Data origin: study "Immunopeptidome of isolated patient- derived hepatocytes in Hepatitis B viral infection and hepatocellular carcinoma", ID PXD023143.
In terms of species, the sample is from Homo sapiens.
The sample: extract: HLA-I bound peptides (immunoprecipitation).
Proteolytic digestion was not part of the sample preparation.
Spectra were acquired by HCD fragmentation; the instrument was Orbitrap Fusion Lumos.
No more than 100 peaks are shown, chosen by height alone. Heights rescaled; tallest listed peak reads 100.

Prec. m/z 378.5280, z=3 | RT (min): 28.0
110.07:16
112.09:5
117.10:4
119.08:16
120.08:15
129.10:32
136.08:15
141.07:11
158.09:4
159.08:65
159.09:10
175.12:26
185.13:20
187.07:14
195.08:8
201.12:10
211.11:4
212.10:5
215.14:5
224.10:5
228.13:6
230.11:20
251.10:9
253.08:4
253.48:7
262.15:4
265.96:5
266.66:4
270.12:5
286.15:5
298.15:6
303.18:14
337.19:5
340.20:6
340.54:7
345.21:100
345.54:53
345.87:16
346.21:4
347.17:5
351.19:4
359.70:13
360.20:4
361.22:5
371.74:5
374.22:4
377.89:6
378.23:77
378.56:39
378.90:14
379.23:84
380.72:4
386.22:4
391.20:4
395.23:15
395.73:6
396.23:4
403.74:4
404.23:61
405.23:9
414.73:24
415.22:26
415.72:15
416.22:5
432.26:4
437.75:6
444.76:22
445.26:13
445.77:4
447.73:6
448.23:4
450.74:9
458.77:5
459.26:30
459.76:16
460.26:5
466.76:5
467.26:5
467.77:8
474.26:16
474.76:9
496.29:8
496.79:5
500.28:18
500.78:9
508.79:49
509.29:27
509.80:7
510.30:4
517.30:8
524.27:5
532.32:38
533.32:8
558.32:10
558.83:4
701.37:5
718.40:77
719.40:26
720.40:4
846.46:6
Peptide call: DATQWKTQR, probability 99%
Matched intensity: 33%
Cleavages seen: 7 of 8
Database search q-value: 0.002
Source protein: Serine-protein kinase ATM (ATM, Q13315)
Protein positions: 2634-2642
Protein's organism: Homo sapiens
Order taken from the database: D1-A2
Fragment ions: 112.09 is imm. R-17, 158.09 is y1-17, 159.08 is a2, 159.09 is imm. W, 175.12 is y1, 187.07 is b2, 266.66 is y4(2+), 286.15 is y2-17, 303.18 is y2, 351.19 is y5-17(2+), 359.70 is y5(2+), 360.20 is y5(2+) iso1, 386.22 is y3-18, 404.23 is y3, 405.23 is y3 iso1, 414.73 is y6-18(2+), 415.22 is y6-17(2+), 415.72 is y6-17(2+) iso1, 416.22 is y6-17(2+) iso2, 474.26 is y7(2+), 474.76 is y7(2+) iso1, 532.32 is y4, 533.32 is y4 iso1, 701.37 is y5-17, 718.40 is y5, 719.40 is y5 iso1, 720.40 is y5 iso2, 846.46 is y6